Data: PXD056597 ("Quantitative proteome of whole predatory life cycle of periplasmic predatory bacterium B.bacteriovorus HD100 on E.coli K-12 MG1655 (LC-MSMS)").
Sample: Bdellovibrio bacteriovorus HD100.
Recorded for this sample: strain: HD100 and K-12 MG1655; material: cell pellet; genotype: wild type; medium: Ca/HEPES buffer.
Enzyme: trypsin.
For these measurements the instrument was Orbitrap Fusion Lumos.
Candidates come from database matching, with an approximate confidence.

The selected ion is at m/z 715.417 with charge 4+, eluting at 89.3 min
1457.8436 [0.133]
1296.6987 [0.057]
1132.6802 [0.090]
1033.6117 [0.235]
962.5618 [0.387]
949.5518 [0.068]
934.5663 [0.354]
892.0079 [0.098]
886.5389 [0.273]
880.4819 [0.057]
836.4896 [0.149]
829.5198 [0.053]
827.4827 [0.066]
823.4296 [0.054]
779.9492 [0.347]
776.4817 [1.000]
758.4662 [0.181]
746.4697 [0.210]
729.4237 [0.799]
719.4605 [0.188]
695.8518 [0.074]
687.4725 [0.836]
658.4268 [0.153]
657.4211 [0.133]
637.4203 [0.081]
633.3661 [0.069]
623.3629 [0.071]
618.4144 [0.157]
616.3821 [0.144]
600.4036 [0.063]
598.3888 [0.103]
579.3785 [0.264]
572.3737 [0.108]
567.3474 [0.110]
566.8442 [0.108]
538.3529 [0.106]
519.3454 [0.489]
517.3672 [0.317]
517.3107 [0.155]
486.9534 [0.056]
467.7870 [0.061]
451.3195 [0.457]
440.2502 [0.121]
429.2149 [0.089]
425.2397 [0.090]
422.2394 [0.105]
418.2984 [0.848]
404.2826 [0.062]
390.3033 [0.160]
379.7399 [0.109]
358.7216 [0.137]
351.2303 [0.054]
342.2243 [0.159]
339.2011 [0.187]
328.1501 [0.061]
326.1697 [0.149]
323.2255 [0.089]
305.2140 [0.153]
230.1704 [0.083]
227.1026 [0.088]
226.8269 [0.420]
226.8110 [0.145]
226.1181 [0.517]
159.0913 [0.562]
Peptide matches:
- [TMTpro]-LVTTGWPQLTPEVVFGLHQK[TMTpro]: almost certain, 99%
Monoisotopic mass: 2857.6351 Da; Intensity explained: 69%; Cleavages seen: 17 of 19; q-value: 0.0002; Source protein: UgpQ protein (ugpQ, Q6MJG0); Protein's organism: Bdellovibrio bacteriovorus; Precursor neutral mass: 2857.639 Da; Order not shown by the fragments: P7-Q8, P11-E12
Peak identities: b5 = 776.48 | b1 = 418.30 | y10++ = 729.42 | immonium W = 159.09 | internal PQ = 226.12 | y1 = 451.32 | b6 = 962.56 | a6 = 934.57 | y11++ = 779.95 | b2 = 517.37 | y5 = 886.54 | y2 = 579.38 | y6 = 1033.61 | b4 = 719.46 | internal PQL = 339.20 | b5-H2O = 758.47 | a1 = 390.30 | b3 = 618.41 | y6++ = 517.31 | cleaved tag = 305.21 | internal PEV = 326.17 | y12++ = 836.49 | y8++ = 616.38 | y3++ = 358.72 | y10 = 1457.84 | internal PQLT = 440.25 | y7++ 13C = 567.35 | y7++ = 566.84 | y13-NH3++ = 892.01 | internal PEVV = 425.24 | y7 = 1132.68 | internal PE = 227.10 | y12-H2O++ = 827.48 | b3-H2O = 600.40 | internal TPE = 328.15 | y4 = 829.52